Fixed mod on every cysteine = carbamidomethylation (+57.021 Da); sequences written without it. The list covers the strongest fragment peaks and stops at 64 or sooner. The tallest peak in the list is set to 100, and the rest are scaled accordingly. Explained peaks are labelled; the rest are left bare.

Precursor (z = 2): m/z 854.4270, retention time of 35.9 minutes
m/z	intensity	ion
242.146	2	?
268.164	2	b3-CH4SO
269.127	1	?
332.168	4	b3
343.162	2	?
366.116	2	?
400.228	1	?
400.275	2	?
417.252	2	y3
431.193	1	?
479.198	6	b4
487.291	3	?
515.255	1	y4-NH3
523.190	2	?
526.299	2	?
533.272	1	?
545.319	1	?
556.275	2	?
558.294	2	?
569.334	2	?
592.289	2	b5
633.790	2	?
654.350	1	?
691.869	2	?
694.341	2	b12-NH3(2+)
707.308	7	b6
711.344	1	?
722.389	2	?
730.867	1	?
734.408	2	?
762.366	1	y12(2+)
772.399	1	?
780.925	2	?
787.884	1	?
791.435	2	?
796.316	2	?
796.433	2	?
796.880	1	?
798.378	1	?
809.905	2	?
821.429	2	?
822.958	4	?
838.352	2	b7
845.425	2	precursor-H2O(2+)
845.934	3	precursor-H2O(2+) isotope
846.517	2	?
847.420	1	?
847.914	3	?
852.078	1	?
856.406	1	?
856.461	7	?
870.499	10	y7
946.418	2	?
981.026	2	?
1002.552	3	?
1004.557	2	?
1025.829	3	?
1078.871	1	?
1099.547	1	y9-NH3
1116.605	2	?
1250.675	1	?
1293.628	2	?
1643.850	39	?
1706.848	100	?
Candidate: IAM(+15.99)M(+15.99)LDMPLKDIER
Confidence: 90%
Also possible: nothing close
Modifications: oxidation on M3 and oxidation on M4 | Molecular formula: C72H126N18O23S3 | Protein: DNA-directed RNA polymerase subunit beta' (rpoC, Q9AAU1) | Protein positions: 125-138 | Taxon: Caulobacter vibrioides | Order not fixed by the main ion series: I1-A2, P8-D11, I12-R14

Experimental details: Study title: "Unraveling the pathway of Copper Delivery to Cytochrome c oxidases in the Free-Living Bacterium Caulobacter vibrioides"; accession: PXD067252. The sample was prepared from Caulobacter vibrioides NA1000. Peptides were generated by digestion with trypsin. Spectrometer: timsTOF Pro.